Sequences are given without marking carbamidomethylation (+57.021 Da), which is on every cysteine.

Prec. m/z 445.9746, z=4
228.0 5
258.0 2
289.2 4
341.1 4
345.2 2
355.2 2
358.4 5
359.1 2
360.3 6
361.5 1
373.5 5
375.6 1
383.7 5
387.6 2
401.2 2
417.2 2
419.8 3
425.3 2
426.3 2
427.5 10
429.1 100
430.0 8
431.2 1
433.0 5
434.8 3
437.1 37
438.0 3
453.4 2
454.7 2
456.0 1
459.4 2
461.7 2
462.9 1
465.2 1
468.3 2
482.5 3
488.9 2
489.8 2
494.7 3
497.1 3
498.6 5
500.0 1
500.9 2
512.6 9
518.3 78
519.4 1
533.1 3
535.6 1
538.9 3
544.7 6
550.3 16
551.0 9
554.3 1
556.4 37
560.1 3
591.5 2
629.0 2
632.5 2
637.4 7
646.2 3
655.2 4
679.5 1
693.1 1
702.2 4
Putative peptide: none found
Neutral mass: 1779.869 Da

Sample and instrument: Species sampled: Homo sapiens. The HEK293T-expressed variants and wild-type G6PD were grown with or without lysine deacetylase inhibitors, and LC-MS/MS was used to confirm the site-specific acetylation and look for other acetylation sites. Sample conditions: strain: HEK293T; material: Flag-immunopurified G6PD from cells; genotype: wild-type G6PD; extract: in-gel trypsin digest of G6PD band. The proteins had been digested by trypsin. The mass spectrometer used was LTQ Orbitrap, with CID as the fragmentation method. The fragment scans are low resolution (about ±0.5 m/z).